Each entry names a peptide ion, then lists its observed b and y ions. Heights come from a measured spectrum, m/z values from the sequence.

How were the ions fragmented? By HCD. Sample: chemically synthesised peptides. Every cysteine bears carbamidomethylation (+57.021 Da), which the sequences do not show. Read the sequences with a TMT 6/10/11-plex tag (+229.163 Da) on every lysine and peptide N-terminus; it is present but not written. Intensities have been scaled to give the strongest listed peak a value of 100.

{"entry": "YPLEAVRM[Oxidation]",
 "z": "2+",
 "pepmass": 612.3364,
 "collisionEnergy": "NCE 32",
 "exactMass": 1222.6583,
 "peaks": [[166.053, 8.00, "y1"], [322.154, 1.00, "y2"], [393.234, 100.00, "b1"], [416.223, 2.00, "y7²⁺"], [490.286, 3.00, "b2"], [492.260, 11.00, "y4"], [529.813, 40.99, "b7²⁺"], [621.302, 2.00, "y5"], [732.413, 37.99, "b4"], [803.450, 35.01, "b5"], [831.439, 31.01, "y7"], [902.518, 18.01, "b6"]]}

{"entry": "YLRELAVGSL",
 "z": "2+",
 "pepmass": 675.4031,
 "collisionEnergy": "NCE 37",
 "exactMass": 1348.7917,
 "peaks": [[132.102, 56.98, "y1"], [219.134, 74.02, "y2"], [276.155, 20.00, "y3"], [375.224, 10.00, "y4"], [393.234, 26.00, "b1"], [446.261, 2.00, "y5"], [452.776, 32.01, "b5²⁺"], [488.295, 100.00, "b6²⁺"], [506.318, 15.00, "b2"], [537.829, 68.99, "b7²⁺"], [559.345, 2.00, "y6"], [566.340, 75.98, "b8²⁺"], [609.856, 74.02, "b9²⁺"], [662.419, 6.00, "b3"], [791.461, 7.00, "b4"], [844.489, 8.00, "y8"], [904.545, 9.00, "b5"], [957.573, 16.00, "y9"], [975.582, 28.00, "b6"], [1074.651, 12.00, "b7"], [1131.672, 13.00, "b8"], [1218.704, 3.00, "b9"]]}

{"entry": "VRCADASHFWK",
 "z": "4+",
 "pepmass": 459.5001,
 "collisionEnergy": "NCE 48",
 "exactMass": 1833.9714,
 "peaks": [[243.174, 7.00, "b2²⁺"], [323.189, 6.00, "b3²⁺"], [329.239, 10.00, "b1"], [358.707, 4.00, "b4²⁺"], [376.276, 58.01, "y1"], [416.221, 100.00, "b5²⁺"], [451.739, 10.00, "b6²⁺"], [485.340, 6.00, "b2"], [495.255, 10.00, "b7²⁺"], [562.355, 29.00, "y2"], [709.423, 5.00, "y3"], [716.407, 1.00, "b4"], [831.434, 17.00, "b5"], [902.472, 3.00, "b6"], [989.504, 2.00, "b7"]]}

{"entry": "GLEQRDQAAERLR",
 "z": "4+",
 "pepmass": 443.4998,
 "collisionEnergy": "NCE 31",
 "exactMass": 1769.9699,
 "peaks": [[175.119, 15.38, "y1"], [400.276, 15.38, "b2"], [414.894, 100.00, "y10³⁺"], [422.243, 23.07, "y7²⁺"], [464.756, 15.38, "b6²⁺"], [479.757, 7.69, "y8²⁺"], [495.602, 7.69, "y12³⁺"], [528.785, 7.69, "b7²⁺"], [529.318, 38.45, "b3"], [564.304, 7.69, "b8²⁺"]]}

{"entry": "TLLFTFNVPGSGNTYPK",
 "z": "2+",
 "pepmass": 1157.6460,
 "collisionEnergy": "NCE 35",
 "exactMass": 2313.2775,
 "peaks": [[331.218, 18.01, "b1"], [376.276, 11.00, "y1"], [444.302, 33.01, "b2"], [473.328, 100.00, "y2"], [557.386, 49.00, "b3"], [575.309, 2.00, "y9²⁺"], [636.392, 16.00, "y3"], [704.454, 30.00, "b4"], [737.440, 9.00, "y4"], [805.502, 26.00, "b5"], [851.482, 4.00, "y5"], [908.504, 6.00, "y6"], [952.570, 17.00, "b6"], [995.536, 4.00, "y7"], [1052.557, 5.00, "y8"], [1066.613, 64.01, "b7"], [1149.610, 83.98, "y9"], [1165.682, 47.00, "b8"], [1248.679, 8.00, "y10"], [1362.721, 6.00, "y11"], [1509.790, 5.00, "y12"], [1577.853, 1.00, "b13"], [1610.838, 5.00, "y13"], [1757.906, 4.00, "y14"]]}